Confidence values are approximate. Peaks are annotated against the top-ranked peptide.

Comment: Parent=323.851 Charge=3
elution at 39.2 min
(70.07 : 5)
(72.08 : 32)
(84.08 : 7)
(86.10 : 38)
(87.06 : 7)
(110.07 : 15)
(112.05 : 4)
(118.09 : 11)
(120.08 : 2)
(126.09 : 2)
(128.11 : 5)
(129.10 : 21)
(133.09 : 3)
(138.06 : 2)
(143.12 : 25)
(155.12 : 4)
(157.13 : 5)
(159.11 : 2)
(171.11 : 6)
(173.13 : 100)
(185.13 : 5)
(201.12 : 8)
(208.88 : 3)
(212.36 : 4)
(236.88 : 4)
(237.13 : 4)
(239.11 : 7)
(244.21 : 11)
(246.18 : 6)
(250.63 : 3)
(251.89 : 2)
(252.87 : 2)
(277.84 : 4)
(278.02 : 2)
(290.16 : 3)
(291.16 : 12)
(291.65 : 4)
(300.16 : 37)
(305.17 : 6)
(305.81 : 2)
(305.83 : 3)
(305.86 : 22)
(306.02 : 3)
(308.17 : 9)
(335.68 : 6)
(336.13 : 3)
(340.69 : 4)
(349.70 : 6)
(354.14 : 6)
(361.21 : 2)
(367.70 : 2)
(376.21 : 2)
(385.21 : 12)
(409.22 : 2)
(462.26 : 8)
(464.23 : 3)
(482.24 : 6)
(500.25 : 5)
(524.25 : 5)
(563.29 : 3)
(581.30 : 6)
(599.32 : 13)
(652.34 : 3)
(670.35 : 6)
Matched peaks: 118.09 -> y1, 246.18 -> y2, 361.21 -> y3, 462.26 -> y4, 599.32 -> y5, 300.16 -> y5^2+, 349.70 -> y6^2+, 385.21 -> y7^2+, 201.12 -> b2, 305.17 -> b6^2+, 581.30 -> y5-H2O, 291.16 -> y5-H2O^2+, 291.65 -> y5-NH3^2+, 340.69 -> y6-H2O^2+, 376.21 -> y7-H2O^2+, 173.13 -> a2, 143.12 -> AV-CO internal, 157.13 -> LA-CO internal, 171.11 -> AV internal, 185.13 -> LA internal, 237.13 -> VH internal, 239.11 -> HT internal, 308.17 -> AVH internal, 336.13 -> HTD-H2O internal, 354.14 -> HTD internal, 409.22 -> AVHT internal, 482.24 -> HTDK internal, 72.08 -> immonium V, 84.08 -> immonium K-NH3, 86.10 -> immonium L/I, 110.07 -> immonium H
Peptide call: SLAVHTDKV
Estimated confidence: confident
PTMs: none
Explained intensity: 72%
Backbone bonds with an ion: 7 of 8
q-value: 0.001
Protein's organism: Homo sapiens
Residues whose order the peaks leave open: S1-L2

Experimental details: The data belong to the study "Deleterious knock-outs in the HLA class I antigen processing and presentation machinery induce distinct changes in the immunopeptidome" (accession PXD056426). The sample under study is from Homo sapiens. Sample details: strain: HAP1; material: cultured cells; extract: HLA class I immunopeptides (W6/32 immunoprecipitation). No protease was added before measurement. Measured on Q Exactive HF (HCD).